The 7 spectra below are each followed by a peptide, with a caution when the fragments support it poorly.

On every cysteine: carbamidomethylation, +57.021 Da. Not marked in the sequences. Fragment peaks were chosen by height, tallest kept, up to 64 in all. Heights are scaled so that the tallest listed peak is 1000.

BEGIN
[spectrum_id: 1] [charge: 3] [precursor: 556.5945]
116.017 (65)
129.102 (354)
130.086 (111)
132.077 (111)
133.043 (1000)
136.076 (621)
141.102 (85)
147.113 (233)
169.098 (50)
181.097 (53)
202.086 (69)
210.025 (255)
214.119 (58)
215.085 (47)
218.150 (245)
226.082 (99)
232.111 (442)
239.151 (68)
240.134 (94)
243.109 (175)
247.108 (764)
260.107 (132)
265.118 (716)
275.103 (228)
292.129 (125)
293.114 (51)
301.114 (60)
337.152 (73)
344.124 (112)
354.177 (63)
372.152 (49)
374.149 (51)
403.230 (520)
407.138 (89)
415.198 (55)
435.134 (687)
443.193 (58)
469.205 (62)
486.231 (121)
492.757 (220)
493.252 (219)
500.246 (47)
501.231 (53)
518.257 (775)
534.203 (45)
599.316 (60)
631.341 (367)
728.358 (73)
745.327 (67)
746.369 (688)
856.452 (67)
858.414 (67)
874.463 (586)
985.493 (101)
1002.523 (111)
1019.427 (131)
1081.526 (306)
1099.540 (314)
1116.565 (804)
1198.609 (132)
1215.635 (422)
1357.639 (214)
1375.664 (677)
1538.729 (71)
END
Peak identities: 133.043 [C(cam) immonium] | 1116.565 [y10] | 518.257 [y5] | 265.118 [a2] | 746.369 [y7] | 435.134 [b3-18] | 1375.664 [y12] | 136.076 [Y immonium] | 874.463 [y8] | 403.230 [y4] | 232.111 [int(CV-28)] | 1215.635 [y11] | 631.341 [y6] | 129.102 [y1-18] | 1099.540 [y10-17] | 218.150 [y2] | 147.113 [y1] | 275.103 [b2-18] | 492.757 [y9-18^2] | 493.252 [y9-17^2] | 243.109 [int(NQ)] | 1198.609 [y11-17] | 260.107 [int(CV)] | 1019.427 [b8-18] | 486.231 [int(NQKD)] | 1002.523 [y9] | 130.086 [y1-17] | 985.493 [y9-17] | 728.358 [y7-18] | 1538.729 [y13] | 856.452 [y8-18] | 301.114 [int(N(+0.98)GQ)] | 599.316 [y11-18^2] | 214.119 [int(VN)] | 501.231 [y5-17] | 293.114 [b2] | 374.149 [int(CVN)] | 372.152 [int(N(+0.98)GQA)] | 534.203 [b4-18]
Assignment: EYCVNQKDLN(+0.98)GQAK (99%)

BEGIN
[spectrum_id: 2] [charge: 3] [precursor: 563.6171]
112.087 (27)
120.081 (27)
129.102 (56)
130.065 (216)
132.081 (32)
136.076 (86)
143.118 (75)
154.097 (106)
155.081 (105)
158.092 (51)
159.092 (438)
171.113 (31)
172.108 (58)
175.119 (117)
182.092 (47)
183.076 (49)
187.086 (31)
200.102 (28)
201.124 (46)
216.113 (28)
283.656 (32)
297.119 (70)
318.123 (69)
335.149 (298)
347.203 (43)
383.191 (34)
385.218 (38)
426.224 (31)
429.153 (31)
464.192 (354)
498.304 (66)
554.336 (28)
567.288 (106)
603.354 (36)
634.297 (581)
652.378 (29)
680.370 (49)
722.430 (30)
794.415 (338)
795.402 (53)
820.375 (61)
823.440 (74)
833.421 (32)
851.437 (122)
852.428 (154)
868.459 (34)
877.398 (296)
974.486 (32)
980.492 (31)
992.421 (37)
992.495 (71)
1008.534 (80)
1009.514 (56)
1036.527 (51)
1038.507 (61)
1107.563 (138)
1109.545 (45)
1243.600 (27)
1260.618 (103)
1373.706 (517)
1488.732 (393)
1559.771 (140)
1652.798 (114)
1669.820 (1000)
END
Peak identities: 634.297 [y5] | 1373.706 [y11] | 159.092 [W immonium] | 1488.732 [y12] | 464.192 [y3] | 794.415 [b7-17] | 335.149 [y2] | 877.398 [y7] | 1559.771 [y13] | 1107.563 [b10-18] | 851.437 [b8-17] | 175.119 [y1] | 567.288 [b5-17] | 1260.618 [y10] | 143.118 [int(AV-28)] | 297.119 [b3-18] | 318.123 [y2-17] | 498.304 [int(DIRI)] | 820.375 [y6] | 172.108 [a2] | 158.092 [y1-17] | 1036.527 [b9-18] | 183.076 [b2-17] | 680.370 [b6-17] | 182.092 [b2-18] | 385.218 [int(DIR)] | 868.459 [b8] | 283.656 [b5-18^2] | 171.113 [int(AV)] | 426.224 [b8-17^2] | 200.102 [b2] | 112.087 [R-17 immonium] | 1243.600 [y10-17]
Assignment: QADIRINGWAVECR picked at isotope +1 (99%)

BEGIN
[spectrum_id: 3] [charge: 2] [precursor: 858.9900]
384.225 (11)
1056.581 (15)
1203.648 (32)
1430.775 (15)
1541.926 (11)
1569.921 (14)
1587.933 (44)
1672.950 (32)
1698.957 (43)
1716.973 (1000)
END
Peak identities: nothing assigned
Assignment: unassigned

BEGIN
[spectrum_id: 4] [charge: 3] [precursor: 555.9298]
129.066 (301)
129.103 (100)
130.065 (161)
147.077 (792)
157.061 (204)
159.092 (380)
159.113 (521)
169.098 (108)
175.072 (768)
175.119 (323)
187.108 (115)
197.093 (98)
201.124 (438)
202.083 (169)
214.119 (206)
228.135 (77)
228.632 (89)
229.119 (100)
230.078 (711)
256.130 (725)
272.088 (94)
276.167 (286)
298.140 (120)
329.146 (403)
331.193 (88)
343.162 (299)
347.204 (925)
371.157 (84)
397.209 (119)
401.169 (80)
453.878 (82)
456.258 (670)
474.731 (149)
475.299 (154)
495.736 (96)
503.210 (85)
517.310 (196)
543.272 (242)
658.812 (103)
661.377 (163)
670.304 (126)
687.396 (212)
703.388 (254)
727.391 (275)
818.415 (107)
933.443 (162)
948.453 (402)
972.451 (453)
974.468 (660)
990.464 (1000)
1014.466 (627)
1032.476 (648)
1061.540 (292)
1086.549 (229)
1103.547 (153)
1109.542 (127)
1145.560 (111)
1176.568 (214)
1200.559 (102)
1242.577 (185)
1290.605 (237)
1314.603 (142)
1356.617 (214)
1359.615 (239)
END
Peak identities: 347.204 [y3] | 147.077 [a2] | 175.072 [b2] | 256.130 [b3-18] | 329.146 [int(VND)] | 159.092 [W immonium] | 175.119 [y1] | 343.162 [int(NDI)] | 276.167 [y2] | 157.061 [b2-18] | 503.210 [b5] | 371.157 [b4-17] | 401.169 [int(DIGD)]
Assignment: SSVNDIGDDWK(+100.02)ATR picked at isotope +2 (40%) / something else (60%)

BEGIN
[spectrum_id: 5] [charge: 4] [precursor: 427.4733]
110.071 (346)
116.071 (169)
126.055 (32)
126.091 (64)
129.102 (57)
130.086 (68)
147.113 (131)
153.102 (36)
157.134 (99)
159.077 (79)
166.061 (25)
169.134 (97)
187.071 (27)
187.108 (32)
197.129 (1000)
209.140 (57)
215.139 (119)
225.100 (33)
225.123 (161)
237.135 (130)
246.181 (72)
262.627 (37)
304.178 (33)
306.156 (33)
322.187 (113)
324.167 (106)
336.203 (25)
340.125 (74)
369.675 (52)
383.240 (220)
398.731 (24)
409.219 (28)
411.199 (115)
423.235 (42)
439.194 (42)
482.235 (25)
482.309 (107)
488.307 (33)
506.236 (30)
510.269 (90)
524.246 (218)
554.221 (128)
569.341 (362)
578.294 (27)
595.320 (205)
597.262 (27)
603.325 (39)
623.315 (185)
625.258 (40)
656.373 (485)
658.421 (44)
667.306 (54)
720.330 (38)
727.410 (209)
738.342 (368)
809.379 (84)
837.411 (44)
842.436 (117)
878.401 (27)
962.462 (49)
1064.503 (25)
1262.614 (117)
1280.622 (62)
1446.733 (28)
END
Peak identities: 110.071 [H immonium] | 147.113 [y1] | 322.187 [b3] | 157.134 [a2] | 246.181 [y2] | 130.086 [y1-17] | 129.102 [y1-18] | 423.235 [b4] | 304.178 [b3-18]
Assignment: IAHTKSFGVDSSNDVK picked at isotope +2 (75%) / something else (25%)

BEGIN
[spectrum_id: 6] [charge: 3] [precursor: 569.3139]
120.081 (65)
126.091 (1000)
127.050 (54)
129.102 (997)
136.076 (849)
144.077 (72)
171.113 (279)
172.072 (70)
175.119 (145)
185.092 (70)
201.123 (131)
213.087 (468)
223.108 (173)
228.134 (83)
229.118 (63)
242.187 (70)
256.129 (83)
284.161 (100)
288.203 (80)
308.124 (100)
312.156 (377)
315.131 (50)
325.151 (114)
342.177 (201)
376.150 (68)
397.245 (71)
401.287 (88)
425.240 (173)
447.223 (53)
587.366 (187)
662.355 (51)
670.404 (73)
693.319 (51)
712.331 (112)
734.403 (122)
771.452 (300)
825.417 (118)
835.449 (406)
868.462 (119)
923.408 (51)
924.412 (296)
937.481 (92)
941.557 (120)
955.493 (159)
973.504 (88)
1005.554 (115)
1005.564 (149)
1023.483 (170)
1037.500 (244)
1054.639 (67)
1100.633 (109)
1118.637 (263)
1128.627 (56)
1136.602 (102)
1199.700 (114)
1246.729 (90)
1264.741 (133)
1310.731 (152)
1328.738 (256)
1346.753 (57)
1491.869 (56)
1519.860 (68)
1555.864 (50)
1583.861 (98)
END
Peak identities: 835.449 [y6] | 771.452 [y6-64] | 587.366 [y4] | 175.119 [y1] | 734.403 [y5] | 401.287 [y3] | 288.203 [y2] | 670.404 [y5-64] | 144.077 [a2] | 172.072 [b2]
Assignment: NGK(+100.02)EVLKTM(+15.99)WLLR picked at isotope +2 (20%) / NGKEVLK(+100.02)TM(+15.99)WLLR picked at isotope +2 (15%) / something else (65%)

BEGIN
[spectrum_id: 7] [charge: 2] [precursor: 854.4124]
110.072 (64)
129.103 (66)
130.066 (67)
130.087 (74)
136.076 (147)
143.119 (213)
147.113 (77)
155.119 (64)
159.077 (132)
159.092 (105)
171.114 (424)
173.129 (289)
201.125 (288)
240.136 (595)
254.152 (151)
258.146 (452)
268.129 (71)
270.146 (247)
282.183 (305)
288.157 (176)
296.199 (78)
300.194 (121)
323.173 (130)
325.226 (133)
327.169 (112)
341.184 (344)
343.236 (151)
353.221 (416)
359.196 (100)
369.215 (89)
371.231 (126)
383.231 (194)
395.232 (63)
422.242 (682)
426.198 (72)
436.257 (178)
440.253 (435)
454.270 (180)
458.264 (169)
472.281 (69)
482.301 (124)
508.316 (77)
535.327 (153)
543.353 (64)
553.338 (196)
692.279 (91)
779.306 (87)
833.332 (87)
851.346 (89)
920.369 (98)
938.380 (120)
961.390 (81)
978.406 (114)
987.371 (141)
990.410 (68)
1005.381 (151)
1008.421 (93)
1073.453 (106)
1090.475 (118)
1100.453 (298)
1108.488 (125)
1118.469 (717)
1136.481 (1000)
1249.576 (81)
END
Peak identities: 1118.469 [b9] | 258.146 [y2-17] | 1100.453 [b9-18] | 1090.475 [a9] | 359.196 [y7^2] | 147.113 [y1] | 130.087 [y1-17] | 990.410 [b8] | 129.103 [y1-18]
Assignment: QGEMREMQQLSGGQK picked at isotope +1 (25%) / something else (75%)

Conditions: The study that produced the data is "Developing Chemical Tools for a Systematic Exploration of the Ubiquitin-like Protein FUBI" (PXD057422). Organism of origin: Homo sapiens. Protease used: trypsin. The spectra were recorded on Orbitrap Exploris 480. The software merged each recognised isotope cluster into one peak at charge 1.